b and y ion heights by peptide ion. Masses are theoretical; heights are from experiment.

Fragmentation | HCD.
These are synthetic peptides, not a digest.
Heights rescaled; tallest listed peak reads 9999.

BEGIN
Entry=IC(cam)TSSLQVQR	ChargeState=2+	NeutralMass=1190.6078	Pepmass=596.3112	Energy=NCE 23
m/e	height	annotation
918.50	9999	y8
274.12	5400	b2
539.77	3899	y9++
817.45	2900	y7
730.42	1400	y6
530.30	1200	y4
402.25	1100	y3
643.39	1100	y5
1078.53	1100	y9
303.18	900	y2
375.17	800	b3
175.12	500	y1
462.20	300	b4
662.32	200	b6
889.44	200	b8
549.23	100	b5
END

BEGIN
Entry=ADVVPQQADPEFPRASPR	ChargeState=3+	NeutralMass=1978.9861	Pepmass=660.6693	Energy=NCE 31
m/e	height	annotation
528.78	9999	y9++
798.40	8798	y14++
286.14	4199	b3
685.84	2099	y12++
1056.56	1100	y9
621.81	1000	y11++
415.74	600	y7++
749.87	600	y13++
187.07	400	b2
385.21	400	b4
586.30	400	y10++
847.93	300	y15++
830.46	200	y7
175.12	100	y1
430.24	100	y4
END

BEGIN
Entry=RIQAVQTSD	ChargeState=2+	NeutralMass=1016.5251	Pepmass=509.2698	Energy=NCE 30
m/e	height	annotation
568.36	9999	b5
696.42	9301	b6
221.08	5898	y2
797.46	4099	b7
469.29	3200	b4
322.12	1800	y3
134.04	1700	y1
284.68	1500	b5++
399.24	1500	b7++
398.25	1200	b3
348.71	800	b6++
450.18	600	y4
884.49	600	b8
270.19	300	b2
235.15	200	b4++
END

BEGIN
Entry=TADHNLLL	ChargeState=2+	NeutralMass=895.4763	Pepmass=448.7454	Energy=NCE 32
m/e	height	annotation
652.30	9999	b6
539.22	7402	b5
132.10	3601	y1
765.39	1200	b7
425.18	1000	b4
270.11	900	b5++
245.19	800	y2
173.09	700	b2
326.66	600	b6++
END

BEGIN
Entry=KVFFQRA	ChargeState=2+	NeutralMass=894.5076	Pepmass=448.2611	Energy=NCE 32
m/e	height	annotation
668.35	9999	y5
767.42	4199	y6
521.28	1899	y4
228.17	600	b2
374.21	600	y3
246.16	200	y2
375.24	100	b3
END

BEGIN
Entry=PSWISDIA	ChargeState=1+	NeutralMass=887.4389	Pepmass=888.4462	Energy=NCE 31
m/e	height	annotation
371.17	9999	b3
686.31	6899	b6
484.26	3300	b4
185.09	1500	b2
571.29	1100	b5
799.40	1100	b7
203.14	200	y2
704.36	200	y6
END

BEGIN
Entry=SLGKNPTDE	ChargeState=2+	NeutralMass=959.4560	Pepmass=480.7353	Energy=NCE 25
m/e	height	annotation
760.35	9999	y7
201.12	3401	b2
263.09	1800	y2
698.38	1200	b7
148.06	900	y1
461.19	900	y4
813.41	900	b8
437.22	700	y8++
407.21	400	b8++
258.14	300	b3
386.24	300	b4
500.28	300	b5
349.70	200	b7++
END